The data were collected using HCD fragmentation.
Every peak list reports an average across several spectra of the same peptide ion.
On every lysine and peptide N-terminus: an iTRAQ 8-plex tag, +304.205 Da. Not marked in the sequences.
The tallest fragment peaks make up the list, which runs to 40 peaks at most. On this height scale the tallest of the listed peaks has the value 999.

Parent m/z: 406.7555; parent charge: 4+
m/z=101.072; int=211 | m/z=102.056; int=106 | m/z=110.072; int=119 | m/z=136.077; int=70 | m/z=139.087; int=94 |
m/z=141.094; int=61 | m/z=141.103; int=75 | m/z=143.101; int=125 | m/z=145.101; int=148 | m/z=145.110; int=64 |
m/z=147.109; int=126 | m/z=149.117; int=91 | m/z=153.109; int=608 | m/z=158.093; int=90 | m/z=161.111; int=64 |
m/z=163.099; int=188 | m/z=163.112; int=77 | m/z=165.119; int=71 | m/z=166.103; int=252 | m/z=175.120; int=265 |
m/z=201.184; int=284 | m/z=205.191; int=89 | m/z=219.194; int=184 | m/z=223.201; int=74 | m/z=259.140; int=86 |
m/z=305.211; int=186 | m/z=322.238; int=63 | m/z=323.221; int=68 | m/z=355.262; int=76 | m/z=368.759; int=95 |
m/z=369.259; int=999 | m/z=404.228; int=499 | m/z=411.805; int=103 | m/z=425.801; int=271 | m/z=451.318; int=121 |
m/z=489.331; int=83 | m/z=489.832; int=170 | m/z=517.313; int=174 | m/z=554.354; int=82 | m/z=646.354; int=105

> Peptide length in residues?
The peptide has 9 residues.

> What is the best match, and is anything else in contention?
KLQELGATR
How sure: high

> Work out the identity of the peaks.
- imm. Q, 101.072
- imm. E, 102.056
- y1-NH3, 158.093
- y1, 175.120
- y2-NH3, 259.140
- tag ion, 305.211
- b1²⁺, 369.259
- y4, 404.228
- b2²⁺, 425.801
- b3²⁺, 489.832
- y5, 517.313
- b4²⁺, 554.354
- y6, 646.354

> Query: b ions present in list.
b1, b2, b3 and b4.

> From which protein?
Large ribosomal subunit protein uL18 (rplR, P0C018), residues 17 to 25.

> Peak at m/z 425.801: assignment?
m/z 425.801 is b2²⁺: the first 2 residues (KL), charge 2+.

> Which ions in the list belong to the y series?
y1, y4, y5 and y6.